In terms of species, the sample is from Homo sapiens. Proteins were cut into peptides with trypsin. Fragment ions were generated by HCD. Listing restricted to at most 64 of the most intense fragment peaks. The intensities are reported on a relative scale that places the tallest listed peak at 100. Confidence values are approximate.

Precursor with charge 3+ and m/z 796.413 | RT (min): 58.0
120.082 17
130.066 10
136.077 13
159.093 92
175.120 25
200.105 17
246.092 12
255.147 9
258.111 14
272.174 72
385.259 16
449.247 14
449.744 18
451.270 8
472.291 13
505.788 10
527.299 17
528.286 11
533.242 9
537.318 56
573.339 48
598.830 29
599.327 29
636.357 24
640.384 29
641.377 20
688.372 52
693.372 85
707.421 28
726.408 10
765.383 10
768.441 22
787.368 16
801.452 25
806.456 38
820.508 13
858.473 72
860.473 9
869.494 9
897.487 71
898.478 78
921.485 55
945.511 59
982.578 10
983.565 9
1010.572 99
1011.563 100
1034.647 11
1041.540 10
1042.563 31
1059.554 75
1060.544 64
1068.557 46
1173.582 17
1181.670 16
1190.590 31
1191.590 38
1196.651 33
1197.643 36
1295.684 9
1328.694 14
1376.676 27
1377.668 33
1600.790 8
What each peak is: 159.093 is imm(W), 175.120 is y1, 246.092 is internal MN, 255.147 is y2-NH3, 258.111 is internal EQ, 272.174 is y2, 385.259 is y3, 449.247 is b7++, 449.744 is b7++ isotope, 472.291 is y4, 505.788 is b8++, 527.299 is b4, 573.339 is y5, 598.830 is b9++, 599.327 is b9++ isotope, 640.384 is b5, 688.372 is y6, 768.441 is b6, 801.452 is y7, 858.473 is y8, 869.494 is a7, 897.487 is b7, 945.511 is y9, 982.578 is a8, 1010.572 is b8, 1041.540 is y10-H2O, 1059.554 is y10, 1190.590 is y11, 1191.590 is y11 isotope, 1196.651 is b9, 1376.676 is y12, 1377.668 is y12 isotope, 1600.790 is y14-H2O
Peptide: REQIIQEIWMNSGLDTSLPR as its M+1 isotope (fairly high, 85%)
PTMs: none
Formula: C103H168N30O33S
Theoretical neutral mass: 2385.2111 Da
Matched intensity: 56%
Protein match: Protein eva-1 homolog C (EVA1C, P58658)
Residues: 416-435
Protein's organism: Homo sapiens
Precursor neutral mass: 2386.217 Da (M+1 peak)
Residues whose order the peaks leave open: R1-I4